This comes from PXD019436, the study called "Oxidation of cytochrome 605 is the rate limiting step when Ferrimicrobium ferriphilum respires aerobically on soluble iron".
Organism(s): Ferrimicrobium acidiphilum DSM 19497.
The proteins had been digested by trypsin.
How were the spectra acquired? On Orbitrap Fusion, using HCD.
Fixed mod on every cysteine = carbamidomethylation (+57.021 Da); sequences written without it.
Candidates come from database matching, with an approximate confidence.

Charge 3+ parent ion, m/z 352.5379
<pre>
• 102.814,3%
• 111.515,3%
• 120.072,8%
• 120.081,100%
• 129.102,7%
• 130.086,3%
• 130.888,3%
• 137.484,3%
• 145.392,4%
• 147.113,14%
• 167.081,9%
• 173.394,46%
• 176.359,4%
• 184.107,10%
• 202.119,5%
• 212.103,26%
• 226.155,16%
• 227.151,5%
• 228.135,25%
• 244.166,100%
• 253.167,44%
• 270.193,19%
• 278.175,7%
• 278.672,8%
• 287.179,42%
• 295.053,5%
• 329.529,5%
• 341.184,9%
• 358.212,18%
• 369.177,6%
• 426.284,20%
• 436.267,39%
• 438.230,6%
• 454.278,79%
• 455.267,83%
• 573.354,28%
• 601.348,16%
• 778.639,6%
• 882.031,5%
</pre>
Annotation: 147.113 y1, 244.166 y2, 358.212 y3, 455.267 y4, 228.135 y4^2, 270.193 b2, 454.278 b4, 601.348 b5, 129.102 y1-H2O, 130.086 y1-NH3, 226.155 y2-H2O, 341.184 y3-NH3, 253.167 b2-NH3, 436.267 b4-H2O, 426.284 a4, 573.354 a5, 184.107 internal PN-CO, 212.103 internal PN, 120.081 immonium F
Match: LRPSFPNPK [99%]
Modified residues: none
Chemical formula: C49H78N14O12
Calculated mass: 1054.5924 Da
Explained intensity: 78%
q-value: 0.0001
Protein match: RNA-binding protein KhpB (khpB, A0A0D8FT43)
Residues whose order the peaks leave open: L1-R2, P3-S4